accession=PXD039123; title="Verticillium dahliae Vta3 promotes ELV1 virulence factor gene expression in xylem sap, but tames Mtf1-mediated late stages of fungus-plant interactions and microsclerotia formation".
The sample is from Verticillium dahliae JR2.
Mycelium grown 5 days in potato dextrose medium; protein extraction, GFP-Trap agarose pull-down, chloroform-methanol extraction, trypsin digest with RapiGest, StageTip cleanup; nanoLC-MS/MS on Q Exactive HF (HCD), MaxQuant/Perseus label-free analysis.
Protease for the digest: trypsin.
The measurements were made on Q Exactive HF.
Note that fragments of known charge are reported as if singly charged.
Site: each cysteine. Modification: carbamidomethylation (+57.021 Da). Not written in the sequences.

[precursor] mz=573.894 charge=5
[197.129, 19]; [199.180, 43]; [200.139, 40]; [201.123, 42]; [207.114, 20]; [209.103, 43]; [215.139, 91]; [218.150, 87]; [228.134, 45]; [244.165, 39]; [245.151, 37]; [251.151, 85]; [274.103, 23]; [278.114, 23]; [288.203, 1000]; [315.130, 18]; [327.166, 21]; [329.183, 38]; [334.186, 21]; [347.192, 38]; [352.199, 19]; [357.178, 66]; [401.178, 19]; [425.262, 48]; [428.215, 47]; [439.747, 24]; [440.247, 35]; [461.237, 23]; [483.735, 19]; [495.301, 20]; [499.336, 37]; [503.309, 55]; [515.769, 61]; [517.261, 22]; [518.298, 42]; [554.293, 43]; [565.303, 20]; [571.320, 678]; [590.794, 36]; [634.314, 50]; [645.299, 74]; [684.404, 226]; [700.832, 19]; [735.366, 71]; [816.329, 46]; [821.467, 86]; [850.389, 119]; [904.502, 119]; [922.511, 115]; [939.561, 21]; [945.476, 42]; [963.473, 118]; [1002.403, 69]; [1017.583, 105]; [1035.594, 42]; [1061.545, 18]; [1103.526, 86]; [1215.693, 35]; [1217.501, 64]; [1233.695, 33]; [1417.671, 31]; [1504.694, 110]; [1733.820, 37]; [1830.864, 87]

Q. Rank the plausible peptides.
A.
#1 RLVSDIHTLPTQSQWHYDREDIR [almost certain, 99%]

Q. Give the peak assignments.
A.
  197.129 int TL-H2O
  215.139 int TL
  251.151 int IH
  288.203 y2
  327.166 int PTQ
  334.186 b6-NH3++
  352.199 int IHT
  401.178 int DRE
  440.247 int LPTQ
  483.735 y7++
  518.298 b9++
  554.293 b5-NH3
  571.320 b5
  645.299 y9++
  684.404 b6
  700.832 y10-NH3++
  821.467 b7
  904.502 b8-H2O
  922.511 b8
  963.473 y15-H2O++
  1017.583 b9-H2O
  1035.594 b9
  1103.526 y8
  1215.693 b11-H2O
  1233.695 b11
  1417.671 y10
  1504.694 y11
  1733.820 y13
  1830.864 y14